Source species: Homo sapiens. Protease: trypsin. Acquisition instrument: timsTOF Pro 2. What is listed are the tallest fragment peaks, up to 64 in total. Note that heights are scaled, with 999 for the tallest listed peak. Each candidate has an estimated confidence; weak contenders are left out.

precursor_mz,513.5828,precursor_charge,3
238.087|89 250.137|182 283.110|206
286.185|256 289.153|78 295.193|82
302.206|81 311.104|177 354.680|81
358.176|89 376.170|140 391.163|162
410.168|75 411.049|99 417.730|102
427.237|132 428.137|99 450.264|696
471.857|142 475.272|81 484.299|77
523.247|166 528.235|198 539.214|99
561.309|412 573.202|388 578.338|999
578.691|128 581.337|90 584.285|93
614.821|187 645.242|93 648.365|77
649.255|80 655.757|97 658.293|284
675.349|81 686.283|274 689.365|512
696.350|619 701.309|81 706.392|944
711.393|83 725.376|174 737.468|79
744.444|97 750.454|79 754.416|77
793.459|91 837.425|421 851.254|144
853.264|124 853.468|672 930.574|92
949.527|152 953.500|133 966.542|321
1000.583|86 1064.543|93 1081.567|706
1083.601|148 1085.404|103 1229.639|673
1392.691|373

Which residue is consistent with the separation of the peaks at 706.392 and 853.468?
Delta = 147.076; match: phenylalanine (F) (residue mass 147.068).

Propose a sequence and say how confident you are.
FM[+31.9898]FDLFQQFRK
ID confidence: 0.90
Close rivals: none in contention

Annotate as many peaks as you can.
578.338 is y4 | 706.392 is y5 +Q | 853.468 is y6 +F | 427.237 is y6(2+) | 966.542 is y7 +L | 1081.567 is y8 +D | 614.821 is y9(2+) +F | 696.350 is y10(2+) +M[+31.9898] | 311.104 is b2 +FM[+31.9898] | 573.202 is b4 +FD | 686.283 is b5 +L | 286.185 is y2-17 | 561.309 is y4-17 | 689.365 is y5-17 | 949.527 is y7-17 | 475.272 is y7-17(2+) | 1064.543 is y8-17 | 283.110 is a2 | 539.214 is internal-M[+31.9898]FDL

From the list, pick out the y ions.
y4, y5, y6, y7, y8, y9 and y10.